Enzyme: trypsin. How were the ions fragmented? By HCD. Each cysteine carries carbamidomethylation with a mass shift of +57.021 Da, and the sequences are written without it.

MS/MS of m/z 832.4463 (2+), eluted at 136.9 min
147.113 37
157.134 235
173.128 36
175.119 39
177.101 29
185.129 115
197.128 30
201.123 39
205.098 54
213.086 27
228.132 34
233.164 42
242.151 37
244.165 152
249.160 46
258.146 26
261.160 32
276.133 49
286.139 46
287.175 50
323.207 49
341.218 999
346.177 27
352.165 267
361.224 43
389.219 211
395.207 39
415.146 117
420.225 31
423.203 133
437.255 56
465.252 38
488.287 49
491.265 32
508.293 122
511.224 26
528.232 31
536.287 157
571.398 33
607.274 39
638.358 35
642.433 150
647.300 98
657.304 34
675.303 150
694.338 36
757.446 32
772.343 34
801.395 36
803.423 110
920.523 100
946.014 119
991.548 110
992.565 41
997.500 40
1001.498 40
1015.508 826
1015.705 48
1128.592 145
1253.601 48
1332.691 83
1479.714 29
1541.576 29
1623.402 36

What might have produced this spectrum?
AIFGFIPDSDLFPPK
Estimated probability: 90%

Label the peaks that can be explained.
147.113 (y_1), 244.165 (y_2), 341.218 (y_3), 488.287 (y_4), 803.423 (y_7), 1015.508 (y_9), 1128.592 (y_10), 1332.691 (y_12), 185.129 (b_2), 389.219 (b_4), 536.287 (b_5), 323.207 (y_3-18), 997.500 (y_9-18), 157.134 (a_2), 361.224 (a_4), 508.293 (a_5), 177.101 (internal FG-28), 205.098 (internal FG), 213.086 (internal PD), 233.164 (internal IF-28), 261.160 (internal IF), 352.165 (internal FGF), 415.146 (internal PDSD), 465.252 (internal IFGF), 528.232 (internal PDSDL)

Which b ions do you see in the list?
b2, b4 and b5.